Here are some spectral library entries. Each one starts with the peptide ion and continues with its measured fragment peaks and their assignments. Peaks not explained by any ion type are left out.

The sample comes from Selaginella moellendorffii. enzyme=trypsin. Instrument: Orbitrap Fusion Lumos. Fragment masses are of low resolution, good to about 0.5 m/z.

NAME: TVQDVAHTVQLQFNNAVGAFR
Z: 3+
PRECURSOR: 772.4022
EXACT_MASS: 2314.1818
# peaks
450.40 463 = y4, 540.54 156 = b10++, 549.44 271 = y5, 550.52 92 = y5 iso1
562.69 117 = y10++, 597.07 248 = b11++, 619.26 148 = y11++, 620.51 177 = y6
621.47 94 = y6 iso1, 660.96 308 = b12++, 734.70 643 = y7 or b13++, 848.67 577 = y8
849.67 190 = y8 iso1, 884.35 834 = b16++, 933.93 999 = b17++, 951.75 93 = b9
962.43 183 = b18++, 995.72 417 = y9, 996.73 232 = y9 iso1, 997.94 480 = b19++
1058.39 172 = y19++, 1071.53 396 = b20++, 1079.83 189 = b10, 1123.89 85 = y10
1192.91 105 = b11
ID confidence: very strong